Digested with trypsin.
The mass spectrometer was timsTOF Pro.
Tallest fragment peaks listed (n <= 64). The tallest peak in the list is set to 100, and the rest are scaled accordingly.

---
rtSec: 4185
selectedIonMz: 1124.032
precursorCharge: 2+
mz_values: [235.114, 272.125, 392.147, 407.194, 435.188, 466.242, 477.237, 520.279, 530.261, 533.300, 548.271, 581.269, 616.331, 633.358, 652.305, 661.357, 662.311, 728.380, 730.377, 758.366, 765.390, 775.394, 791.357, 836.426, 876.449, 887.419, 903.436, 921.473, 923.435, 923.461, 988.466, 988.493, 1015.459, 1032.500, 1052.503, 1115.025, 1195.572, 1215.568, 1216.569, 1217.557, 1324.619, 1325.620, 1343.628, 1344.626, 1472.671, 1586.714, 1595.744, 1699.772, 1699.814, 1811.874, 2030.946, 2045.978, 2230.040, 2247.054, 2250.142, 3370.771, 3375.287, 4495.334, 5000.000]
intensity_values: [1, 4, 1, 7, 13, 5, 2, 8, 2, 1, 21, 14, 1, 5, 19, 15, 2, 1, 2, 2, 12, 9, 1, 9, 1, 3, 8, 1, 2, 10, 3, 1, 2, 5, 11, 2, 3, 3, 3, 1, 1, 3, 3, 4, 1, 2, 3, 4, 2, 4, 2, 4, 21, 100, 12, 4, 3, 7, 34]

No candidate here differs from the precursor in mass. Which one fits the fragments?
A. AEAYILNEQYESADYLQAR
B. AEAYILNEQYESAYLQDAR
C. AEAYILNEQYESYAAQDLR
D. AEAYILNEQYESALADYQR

Answer: D (AEAYILNEQYESALADYQR). Count the b and y ions that match: 18 for A, 18 for B, 17 for C and 21 for D.

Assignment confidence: 99%
Peaks accounted for: b3 272.125, a4 407.194, b4 435.188, y3 466.242, int EAYI 477.237, a5 520.279, b5-H2O 530.261, b5 548.271, y4 581.269, a6 633.358, y5 652.305, b6 661.357, b7-NH3 758.366, y6 765.390, b7 775.394, y7 836.426, b8-NH3 887.419, y8 923.461, y16^2+ 988.466, b9 1032.500, y9 1052.503, prec-H2O^2+ 1115.025, b10 1195.572, y10 1215.568, y10 isotope 1216.569, b11 1324.619, y11-H2O 1325.620, y11 1343.628, y11 isotope 1344.626, y12 1472.671, y13 1586.714, b14 1595.744, prec 2247.054